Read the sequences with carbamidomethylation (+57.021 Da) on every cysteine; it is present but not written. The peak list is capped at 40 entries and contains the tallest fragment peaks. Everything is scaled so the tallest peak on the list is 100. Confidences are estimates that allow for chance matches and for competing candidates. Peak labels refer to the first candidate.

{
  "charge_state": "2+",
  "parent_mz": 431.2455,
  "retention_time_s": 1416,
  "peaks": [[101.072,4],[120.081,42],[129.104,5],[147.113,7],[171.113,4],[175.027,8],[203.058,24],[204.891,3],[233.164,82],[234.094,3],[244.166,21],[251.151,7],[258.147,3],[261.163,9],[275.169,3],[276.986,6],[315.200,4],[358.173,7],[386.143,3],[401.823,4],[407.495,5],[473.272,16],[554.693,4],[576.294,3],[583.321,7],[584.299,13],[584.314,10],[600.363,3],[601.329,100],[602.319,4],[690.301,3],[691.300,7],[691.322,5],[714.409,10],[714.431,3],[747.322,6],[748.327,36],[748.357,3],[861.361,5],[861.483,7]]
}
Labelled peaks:
ion	m/z
y1	147.113
y2	244.166
y3	315.200
y5	473.272
y6	601.329
y7	714.409
b2	261.163
y6-H2O	583.321
y6-NH3	584.299
a2	233.164
prec	861.483
QSAA internal	358.173
Imm-Q	101.072
Imm-F	120.081
Proposed peptides:
  FIQSAAPK | strong, 90%
Modifications: none
Elemental formula: C40H64N10O11
Backbone bonds with an ion: 6 of 7

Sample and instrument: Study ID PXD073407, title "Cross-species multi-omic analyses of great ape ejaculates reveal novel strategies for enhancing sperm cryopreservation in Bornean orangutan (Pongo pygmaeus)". Organisms in this study: Pan troglodytes and Pongo pygmaeus. Recorded for this sample: material: seminal plasma. Digestion was done with trypsin. Spectrometer: Orbitrap Fusion.